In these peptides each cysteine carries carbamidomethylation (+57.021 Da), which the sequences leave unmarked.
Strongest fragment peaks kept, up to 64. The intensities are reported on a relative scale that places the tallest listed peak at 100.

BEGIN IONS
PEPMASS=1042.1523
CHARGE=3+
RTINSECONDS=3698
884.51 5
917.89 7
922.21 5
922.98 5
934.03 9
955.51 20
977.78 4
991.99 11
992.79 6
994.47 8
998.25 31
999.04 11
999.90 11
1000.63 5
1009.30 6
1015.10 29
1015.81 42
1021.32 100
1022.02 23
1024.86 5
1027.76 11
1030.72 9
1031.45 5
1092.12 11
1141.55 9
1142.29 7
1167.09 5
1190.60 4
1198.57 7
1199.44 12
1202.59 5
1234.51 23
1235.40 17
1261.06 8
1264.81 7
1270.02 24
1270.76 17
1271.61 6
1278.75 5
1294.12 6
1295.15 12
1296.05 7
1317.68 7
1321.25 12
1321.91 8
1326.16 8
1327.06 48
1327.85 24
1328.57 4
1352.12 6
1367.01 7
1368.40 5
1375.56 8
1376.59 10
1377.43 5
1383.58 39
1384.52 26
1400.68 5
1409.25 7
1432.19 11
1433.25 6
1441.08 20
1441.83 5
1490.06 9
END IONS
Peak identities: 1141.55 [y21²⁺], 1198.57 [y22²⁺], 1234.51 [y23²⁺], 1270.02 [y24²⁺], 1327.06 [y25²⁺], 1383.58 [y26²⁺], 1441.08 [y27²⁺], 1167.09 [b22²⁺], 998.25 [b28³⁺], 1376.59 [y13-NH3], 1328.57 [b13-NH3], 1377.43 [y13-NH3 13C]
Match: M[Oxidation]PDLNAADVEAAMRMVEGTARSM[Oxidation]GIVIED - likely / M[Oxidation]PDLNAADVEAAMRM[Oxidation]VEGTARSMGIVIED - long shot / M[Oxidation]PDLNAADVEAAM[Oxidation]RMVEGTARSMGIVIED - long shot
Protein match: Large ribosomal subunit protein uL11 (rplK, Q06796); Measured neutral mass: 3123.435 Da

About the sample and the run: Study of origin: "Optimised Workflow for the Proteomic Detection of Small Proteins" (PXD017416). Organism(s): Bacillus subtilis subsp. subtilis str. 168. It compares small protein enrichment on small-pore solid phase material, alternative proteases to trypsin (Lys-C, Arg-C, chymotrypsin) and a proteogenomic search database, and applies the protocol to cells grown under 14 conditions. Recorded for this sample: strain: 168 trp+; material: cells (intracellular proteins); extract: Lys-C digest; method: LTQ Orbitrap Elite, CID. Digested with trypsin. MS/MS fragmentation: CID. Fragment tolerance: 0.5 m/z.